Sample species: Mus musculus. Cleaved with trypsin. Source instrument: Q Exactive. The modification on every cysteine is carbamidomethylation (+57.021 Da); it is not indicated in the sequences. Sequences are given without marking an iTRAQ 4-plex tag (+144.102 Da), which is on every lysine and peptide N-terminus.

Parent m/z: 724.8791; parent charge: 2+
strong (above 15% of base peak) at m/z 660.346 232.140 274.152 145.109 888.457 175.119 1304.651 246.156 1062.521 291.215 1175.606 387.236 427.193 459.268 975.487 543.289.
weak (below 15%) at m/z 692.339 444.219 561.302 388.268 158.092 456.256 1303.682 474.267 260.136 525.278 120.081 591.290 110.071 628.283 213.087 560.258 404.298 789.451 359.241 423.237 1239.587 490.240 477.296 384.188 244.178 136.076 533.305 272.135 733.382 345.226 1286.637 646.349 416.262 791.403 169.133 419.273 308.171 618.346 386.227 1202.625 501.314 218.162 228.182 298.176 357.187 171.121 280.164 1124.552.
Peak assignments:
120.081,immonium F
145.109,tag ion
158.092,y1-NH3
175.119,y1
213.087,int PD
232.140,y2
246.156,a1
274.152,b1
280.164,int PVT-H2O
298.176,int PVT
359.241,a2
387.236,b2
427.193,y4-NH3
444.219,y4
456.256,b3-H2O
474.267,b3
533.305,a4
543.289,b4-H2O
561.302,b4
591.290,y5
692.339,y6
791.403,y7
888.457,y8
975.487,y9
1062.521,y10
1175.606,y11
Best hit: ELSSPVTFPDGR
Confidence in the match: very strong, 99%
Chemical formula: C61[13C]3H101N16[15N]O21 | Precursor mass error: +0.5 ppm | Matched intensity: 57% | Cleavages seen: 10 of 11 | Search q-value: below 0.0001 | Precursor neutral mass: 1447.744 Da